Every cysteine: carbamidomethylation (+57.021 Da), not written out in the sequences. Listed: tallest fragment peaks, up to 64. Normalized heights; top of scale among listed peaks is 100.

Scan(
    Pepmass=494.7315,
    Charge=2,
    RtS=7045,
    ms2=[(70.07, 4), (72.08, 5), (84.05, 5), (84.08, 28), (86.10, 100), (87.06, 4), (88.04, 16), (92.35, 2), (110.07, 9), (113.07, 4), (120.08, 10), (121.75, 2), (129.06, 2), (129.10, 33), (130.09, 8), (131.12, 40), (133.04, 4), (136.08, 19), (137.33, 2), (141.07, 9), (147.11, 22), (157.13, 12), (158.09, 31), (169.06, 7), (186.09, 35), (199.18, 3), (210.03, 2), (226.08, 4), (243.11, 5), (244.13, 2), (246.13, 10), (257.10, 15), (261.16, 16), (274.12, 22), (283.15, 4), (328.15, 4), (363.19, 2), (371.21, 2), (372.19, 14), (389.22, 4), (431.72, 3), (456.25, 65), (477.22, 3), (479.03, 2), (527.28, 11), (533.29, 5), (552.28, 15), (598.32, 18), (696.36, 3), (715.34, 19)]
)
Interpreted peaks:
m/z 84.05: imm Q-NH3
m/z 84.08: imm K-NH3
m/z 86.10: imm L/I
m/z 87.06: imm N
m/z 129.10: y1-H2O
m/z 130.09: y1-NH3
m/z 133.04: imm C(cam)
m/z 136.08: imm Y
m/z 147.11: y1
m/z 244.13: y2-NH3
m/z 246.13: a2
m/z 261.16: y2
m/z 274.12: b2
m/z 371.21: y3-H2O
m/z 372.19: y3-NH3
m/z 389.22: y3
m/z 552.28: y4
m/z 715.34: y5
Potential peptides:
#1 LCYYQNK, probability 0.99
Chemical formula: C44H65N11O13S; Calculated mass: 987.4484 Da; Mass error: +0.0 ppm; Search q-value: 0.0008; Taxon: Helicobacter pylori; Neutral mass: 987.448 Da; Order not shown by the fragments: L1-C2
Likely also present: NAGFAAPPDK, charge 2, m/z 494.25; its peaks: b2 186.09, b3 243.11, y4 456.25, y5 527.28, y6 598.32

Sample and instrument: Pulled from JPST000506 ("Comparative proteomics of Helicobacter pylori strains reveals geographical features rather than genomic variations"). The sample: organism: Helicobacter pylori. The protease used was trypsin.